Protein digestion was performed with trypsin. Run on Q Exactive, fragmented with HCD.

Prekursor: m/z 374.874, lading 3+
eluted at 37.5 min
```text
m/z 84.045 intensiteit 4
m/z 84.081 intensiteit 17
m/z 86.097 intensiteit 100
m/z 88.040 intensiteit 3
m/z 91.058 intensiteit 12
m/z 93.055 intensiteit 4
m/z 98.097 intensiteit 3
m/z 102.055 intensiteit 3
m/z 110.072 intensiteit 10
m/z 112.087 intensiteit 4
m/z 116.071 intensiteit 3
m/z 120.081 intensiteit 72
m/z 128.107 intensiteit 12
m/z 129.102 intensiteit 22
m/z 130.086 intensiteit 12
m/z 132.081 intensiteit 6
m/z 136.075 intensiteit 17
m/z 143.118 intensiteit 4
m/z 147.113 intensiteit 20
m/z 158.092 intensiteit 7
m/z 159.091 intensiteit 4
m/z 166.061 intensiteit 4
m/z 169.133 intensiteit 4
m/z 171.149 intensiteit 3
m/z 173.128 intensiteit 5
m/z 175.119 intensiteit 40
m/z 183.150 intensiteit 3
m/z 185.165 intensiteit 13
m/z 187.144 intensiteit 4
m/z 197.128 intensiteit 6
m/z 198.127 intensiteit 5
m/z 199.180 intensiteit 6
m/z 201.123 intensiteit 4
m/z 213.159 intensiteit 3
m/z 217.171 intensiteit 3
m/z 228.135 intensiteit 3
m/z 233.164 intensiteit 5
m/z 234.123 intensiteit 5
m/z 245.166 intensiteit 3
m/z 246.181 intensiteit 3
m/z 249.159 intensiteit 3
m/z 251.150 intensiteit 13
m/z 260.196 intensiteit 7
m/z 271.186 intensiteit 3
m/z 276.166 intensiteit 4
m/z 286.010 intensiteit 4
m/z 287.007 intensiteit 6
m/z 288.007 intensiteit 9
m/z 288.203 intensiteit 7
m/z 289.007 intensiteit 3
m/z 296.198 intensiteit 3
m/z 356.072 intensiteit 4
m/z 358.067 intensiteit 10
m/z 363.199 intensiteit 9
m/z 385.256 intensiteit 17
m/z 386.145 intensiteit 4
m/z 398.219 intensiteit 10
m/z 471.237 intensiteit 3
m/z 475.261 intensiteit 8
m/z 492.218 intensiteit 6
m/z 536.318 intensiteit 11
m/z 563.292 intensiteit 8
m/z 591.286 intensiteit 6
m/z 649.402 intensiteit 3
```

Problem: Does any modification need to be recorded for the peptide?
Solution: No, nothing to report.

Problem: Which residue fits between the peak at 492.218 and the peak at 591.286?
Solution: Observed difference: 99.068. Matching residue: valine (V). Residue mass: 99.068.

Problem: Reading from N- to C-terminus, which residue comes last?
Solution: It is arginine (R).

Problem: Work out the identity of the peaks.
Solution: 175.119 y1 +R, 288.203 y2 +L, 385.256 y3 +P, 492.218 b4, 591.286 b5 +V, 158.092 y1-NH3, 88.040 a1, 563.292 a5, 86.097 immonium L/I, 112.087 immonium R-NH3, 120.081 immonium F, 136.075 immonium Y

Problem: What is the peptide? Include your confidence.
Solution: DRYGVFPLR
Reliability: 0.98

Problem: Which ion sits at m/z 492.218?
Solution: m/z 492.218: b4, the first 4 residues (DRYG), charge 1+.